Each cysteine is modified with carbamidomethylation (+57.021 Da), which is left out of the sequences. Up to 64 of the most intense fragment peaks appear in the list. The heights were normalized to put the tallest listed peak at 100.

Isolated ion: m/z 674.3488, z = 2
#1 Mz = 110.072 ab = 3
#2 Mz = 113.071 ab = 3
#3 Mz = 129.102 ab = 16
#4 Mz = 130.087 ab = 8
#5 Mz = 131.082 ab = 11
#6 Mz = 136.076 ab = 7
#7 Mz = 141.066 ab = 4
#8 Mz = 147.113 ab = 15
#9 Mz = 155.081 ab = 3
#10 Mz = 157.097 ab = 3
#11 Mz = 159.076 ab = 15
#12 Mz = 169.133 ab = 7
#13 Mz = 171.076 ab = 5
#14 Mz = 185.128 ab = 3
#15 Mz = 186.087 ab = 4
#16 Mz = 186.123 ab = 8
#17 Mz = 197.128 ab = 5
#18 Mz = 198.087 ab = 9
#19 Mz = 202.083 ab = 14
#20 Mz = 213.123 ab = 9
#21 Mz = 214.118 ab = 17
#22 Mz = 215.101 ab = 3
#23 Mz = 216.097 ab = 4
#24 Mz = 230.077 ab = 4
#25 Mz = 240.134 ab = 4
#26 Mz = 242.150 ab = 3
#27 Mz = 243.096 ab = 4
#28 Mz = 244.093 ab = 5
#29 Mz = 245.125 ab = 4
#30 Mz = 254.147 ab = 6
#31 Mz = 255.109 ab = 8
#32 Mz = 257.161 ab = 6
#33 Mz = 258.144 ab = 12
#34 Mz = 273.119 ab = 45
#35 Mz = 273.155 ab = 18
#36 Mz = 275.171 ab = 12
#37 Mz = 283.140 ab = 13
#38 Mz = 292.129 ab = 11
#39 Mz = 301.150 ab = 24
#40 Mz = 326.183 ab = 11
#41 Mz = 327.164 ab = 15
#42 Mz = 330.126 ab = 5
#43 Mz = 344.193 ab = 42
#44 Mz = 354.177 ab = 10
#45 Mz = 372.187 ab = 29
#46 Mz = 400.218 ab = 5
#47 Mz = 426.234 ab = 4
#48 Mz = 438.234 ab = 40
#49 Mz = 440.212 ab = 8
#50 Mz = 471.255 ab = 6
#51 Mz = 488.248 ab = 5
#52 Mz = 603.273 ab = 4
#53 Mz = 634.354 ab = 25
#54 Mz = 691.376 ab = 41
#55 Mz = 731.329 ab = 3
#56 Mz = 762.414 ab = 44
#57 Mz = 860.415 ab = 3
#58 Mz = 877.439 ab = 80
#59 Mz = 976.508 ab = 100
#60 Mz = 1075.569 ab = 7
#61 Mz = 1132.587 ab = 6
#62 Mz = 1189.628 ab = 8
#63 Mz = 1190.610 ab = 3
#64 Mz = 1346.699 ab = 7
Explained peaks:
147.11 y(1)
275.17 y(2)
438.23 y(3)
634.35 y(5)
691.38 y(6)
762.41 y(7)
877.44 y(8)
976.51 y(9)
1075.57 y(10)
1132.59 y(11)
1189.63 y(12)
159.08 b(2)
216.10 b(3)
273.12 b(4)
372.19 b(5)
471.26 b(6)
129.10 y(1)-H2O
130.09 y(1)-NH3
257.16 y(2)-H2O
258.14 y(2)-NH3
860.42 y(8)-NH3
141.07 b(2)-H2O
198.09 b(3)-H2O
255.11 b(4)-H2O
354.18 b(5)-H2O
131.08 a(2)
245.13 a(4)
344.19 a(5)
155.08 int. GP
157.10 int. GV
169.13 int. PV-CO
197.13 int. PV
202.08 int. SGG
214.12 int. GGV
215.10 int. VD
244.09 int. DAG
254.15 int. GPV
292.13 int. YQ
301.15 int. SGGV
488.25 int. PVYQ
136.08 Imm-Y
Candidates:
1. ASGGVVDAGPVYQK, confident, 99%
Modified residues: none
Elemental formula: C59H94N16O20
Theoretical neutral mass: 1346.6830 Da
Mass error: +0.0 ppm
Explained intensity: 83%
Bonds covered: 11 of 13
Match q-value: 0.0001
Source protein: ATP synthase-coupling factor 6, mitochondrial (atp5pf, Q6NYF7)
Taxon: Danio rerio
Measured neutral mass: 1346.683 Da

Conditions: Organism(s): Danio rerio. Enzyme used for proteolysis: trypsin. Acquisition instrument: Q Exactive. Multiply charged fragments may be listed at their singly charged m/z, since the data were charge-deconvoluted.